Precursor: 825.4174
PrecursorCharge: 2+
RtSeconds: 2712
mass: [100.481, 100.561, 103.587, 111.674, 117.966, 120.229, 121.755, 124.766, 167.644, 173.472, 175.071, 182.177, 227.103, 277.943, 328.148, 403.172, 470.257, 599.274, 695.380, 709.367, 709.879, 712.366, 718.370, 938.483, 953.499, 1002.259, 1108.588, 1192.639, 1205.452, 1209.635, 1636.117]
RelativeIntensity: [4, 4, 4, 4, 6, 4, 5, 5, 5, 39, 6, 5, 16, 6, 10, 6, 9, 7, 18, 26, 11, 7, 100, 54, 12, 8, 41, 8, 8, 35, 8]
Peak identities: 718.370 -> y13^2 | 938.483 -> y8 | 1108.588 -> y10 | 1209.635 -> y11 | 709.367 -> y13-H2O^2 | 227.103 -> internal-PE | 328.148 -> internal-PET
Top hit: VDPETGIIDYDTLAK
Confidence in the match: 90%
Formula: C73H116N16O27 | Calculated monoisotopic mass: 1648.8196 Da | Precursor mass error: +0.4 ppm | Source protein: Serine hydroxymethyltransferase (shm1, B6JYU6) | Residues: 161-175 | Protein's organism: Schizosaccharomyces japonicus | Order taken from the database: V1-D2, P3-E4, G6-I7, I8-K15

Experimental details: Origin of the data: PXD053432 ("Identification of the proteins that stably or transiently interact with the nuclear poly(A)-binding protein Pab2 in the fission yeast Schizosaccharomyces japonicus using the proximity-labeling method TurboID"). Organism of origin: Schizosaccharomyces japonicus. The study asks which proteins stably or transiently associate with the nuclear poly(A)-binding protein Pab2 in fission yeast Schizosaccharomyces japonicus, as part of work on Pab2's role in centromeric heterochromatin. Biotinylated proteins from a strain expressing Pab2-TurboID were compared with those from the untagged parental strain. Sample details: material: vegetative cells; genotype: Pab2-TurboID fusion; treatment: bait: Pab2-TurboID proximity labeling; extract: streptavidin enrichment of biotinylated proteins. The protease used was trypsin. Fragmentation by HCD; spectra measured on Orbitrap Fusion.